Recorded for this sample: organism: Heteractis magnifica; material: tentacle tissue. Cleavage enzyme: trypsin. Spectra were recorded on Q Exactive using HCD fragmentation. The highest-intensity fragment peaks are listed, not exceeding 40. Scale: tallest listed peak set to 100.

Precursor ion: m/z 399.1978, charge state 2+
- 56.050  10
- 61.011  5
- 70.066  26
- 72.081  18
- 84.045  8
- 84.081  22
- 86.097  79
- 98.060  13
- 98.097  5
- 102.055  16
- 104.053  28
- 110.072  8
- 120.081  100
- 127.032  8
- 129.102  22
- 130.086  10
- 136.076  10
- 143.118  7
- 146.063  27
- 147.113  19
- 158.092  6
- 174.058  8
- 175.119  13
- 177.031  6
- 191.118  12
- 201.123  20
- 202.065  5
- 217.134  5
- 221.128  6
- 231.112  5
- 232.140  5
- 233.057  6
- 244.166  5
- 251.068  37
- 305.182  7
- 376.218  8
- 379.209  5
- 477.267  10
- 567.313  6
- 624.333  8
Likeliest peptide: (+42.01)-MFTASAK (secure)
Modified residues: acetylation on the N-terminus
Chemical formula: C35H56N8O11S
Monoisotopic mass: 796.3789 Da
Mass error: +2.7 ppm
Share of listed intensity explained: 46%
Bond coverage: 5 of 6
Neutral mass: 796.381 Da
Order not fixed by the main ion series: S5-A6
Fragment ions: y1 at 147.11, y3 at 305.18, y4 at 376.22, y5 at 477.27, y6 at 624.33, b1 at 174.06, y1-18 at 129.10, y1-17 at 130.09, y2-17 at 201.12, a1 at 146.06, Imm-K-17 at 84.08, Imm-M at 104.05, Imm-F at 120.08